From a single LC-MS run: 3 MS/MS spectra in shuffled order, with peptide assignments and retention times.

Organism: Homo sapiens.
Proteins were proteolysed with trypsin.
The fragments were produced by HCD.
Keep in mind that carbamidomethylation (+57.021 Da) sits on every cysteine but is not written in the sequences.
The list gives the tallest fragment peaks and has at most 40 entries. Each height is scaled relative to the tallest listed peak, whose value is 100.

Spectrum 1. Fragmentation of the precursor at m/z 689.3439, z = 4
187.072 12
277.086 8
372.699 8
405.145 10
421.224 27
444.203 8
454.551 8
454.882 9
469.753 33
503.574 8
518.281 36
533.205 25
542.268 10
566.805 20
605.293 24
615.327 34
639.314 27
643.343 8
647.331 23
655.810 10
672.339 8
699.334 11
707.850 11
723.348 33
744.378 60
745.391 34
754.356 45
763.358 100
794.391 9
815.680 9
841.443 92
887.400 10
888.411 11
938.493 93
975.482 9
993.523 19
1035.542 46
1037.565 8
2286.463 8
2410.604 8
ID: M[Oxidation]EQQPTRPPQTSQPPPPPPPMPFR
Est. probability: 0.99
Other contenders: nothing close
Peak identities: 277.086 (b2) | 372.699 (y6(2+)) | 405.145 (b3) | 421.224 (y7(2+)) | 444.203 (b7(2+)) | 469.753 (y8(2+)) | 518.281 (y9(2+)) | 533.205 (b4) | 566.805 (y10(2+)) | 605.293 (b10(2+)) | 615.327 (y11(2+)) | 639.314 (internal PPQTSQ) | 647.331 (y5) | 655.810 (b11(2+)) | 699.334 (b12(2+)) | 744.378 (y6) | 754.356 (b13-18(2+)) | 763.358 (b13(2+)) | 841.443 (y7) | 887.400 (b7) | 888.411 (b7 M+1) | 938.493 (y8) | 1035.542 (y9)
RT (min): 35.1

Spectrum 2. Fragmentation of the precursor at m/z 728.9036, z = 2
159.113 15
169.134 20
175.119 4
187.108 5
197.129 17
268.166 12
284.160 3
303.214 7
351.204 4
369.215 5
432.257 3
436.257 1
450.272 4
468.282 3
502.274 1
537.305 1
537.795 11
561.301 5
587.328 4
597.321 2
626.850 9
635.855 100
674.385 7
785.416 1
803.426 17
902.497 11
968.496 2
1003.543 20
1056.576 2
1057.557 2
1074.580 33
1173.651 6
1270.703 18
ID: SVPVATVELEEKR
Est. probability: 0.99
Other contenders: nothing close
Peak identities: 159.113 (a2) | 169.134 (internal VP-28) | 175.119 (y1) | 187.108 (b2) | 197.129 (internal VP) | 268.166 (internal PVA) | 284.160 (b3) | 303.214 (y2) | 369.215 (internal PVAT) | 432.257 (y3) | 436.257 (b5-18) | 468.282 (internal PVATV) | 502.274 (y8(2+)) | 537.305 (b6-18) | 537.795 (y9(2+)) | 561.301 (y4) | 587.328 (y10(2+)) | 597.321 (internal PVATVE) | 626.850 (y11-18(2+)) | 635.855 (y11(2+)) | 674.385 (y5) | 785.416 (y6-18) | 803.426 (y6) | 902.497 (y7) | 1003.543 (y8) | 1056.576 (y9-18) | 1057.557 (y9-17) | 1074.580 (y9) | 1173.651 (y10) | 1270.703 (y11)
RT (min): 31.0

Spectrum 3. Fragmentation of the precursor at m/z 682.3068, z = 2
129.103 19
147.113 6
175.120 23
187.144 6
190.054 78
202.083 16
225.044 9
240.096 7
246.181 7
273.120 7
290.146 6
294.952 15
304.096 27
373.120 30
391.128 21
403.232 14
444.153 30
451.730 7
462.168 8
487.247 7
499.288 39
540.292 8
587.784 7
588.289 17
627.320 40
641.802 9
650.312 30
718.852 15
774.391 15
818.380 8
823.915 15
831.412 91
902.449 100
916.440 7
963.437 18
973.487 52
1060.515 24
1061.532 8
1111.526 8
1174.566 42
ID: [Acetyl]-M[Oxidation]NSAAGFSHLDR
Est. probability: 0.99
Other contenders: nothing close
Peak identities: 175.120 (y1) | 190.054 (b1) | 202.083 (internal NS) | 273.120 (y2-17) | 290.146 (y2) | 304.096 (b2) | 373.120 (b3-18) | 391.128 (b3) | 403.232 (y3) | 444.153 (b4-18) | 451.730 (y8(2+)) | 462.168 (b4) | 487.247 (y9(2+)) | 540.292 (y4) | 587.784 (y11(2+)) | 627.320 (y5) | 650.312 (precursor-64(2+)) | 774.391 (y6) | 831.412 (y7) | 902.449 (y8) | 973.487 (y9) | 1060.515 (y10) | 1174.566 (y11)
RT (min): 29.7